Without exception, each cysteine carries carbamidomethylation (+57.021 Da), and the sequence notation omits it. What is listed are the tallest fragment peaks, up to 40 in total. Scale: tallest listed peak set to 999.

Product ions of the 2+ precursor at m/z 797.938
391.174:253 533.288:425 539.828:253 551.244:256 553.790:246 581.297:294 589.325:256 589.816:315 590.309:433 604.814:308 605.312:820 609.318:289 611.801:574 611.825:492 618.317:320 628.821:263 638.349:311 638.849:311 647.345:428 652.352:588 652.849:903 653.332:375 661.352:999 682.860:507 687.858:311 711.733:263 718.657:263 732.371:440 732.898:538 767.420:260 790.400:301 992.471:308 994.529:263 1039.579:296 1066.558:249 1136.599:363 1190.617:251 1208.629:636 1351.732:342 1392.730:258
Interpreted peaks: 604.814 -> b11^2; 652.352 -> b12-18^2; 652.849 -> b12-18^2 iso1; 653.332 -> int(PHGFLT); 661.352 -> b12^2; 687.858 -> b13-18^2; 790.400 -> b7; 1039.579 -> y10; 1190.617 -> b11-18; 1208.629 -> b11; 1392.730 -> b13
Leading candidate: VVEDLPHGFLTLAAL, probability 75%; another sequence or form, probability 25%
Observed mass: 1593.861 Da

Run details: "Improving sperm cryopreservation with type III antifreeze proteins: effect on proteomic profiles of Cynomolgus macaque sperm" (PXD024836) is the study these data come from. The enzyme used for digestion was trypsin. Data were collected on timsTOF Pro.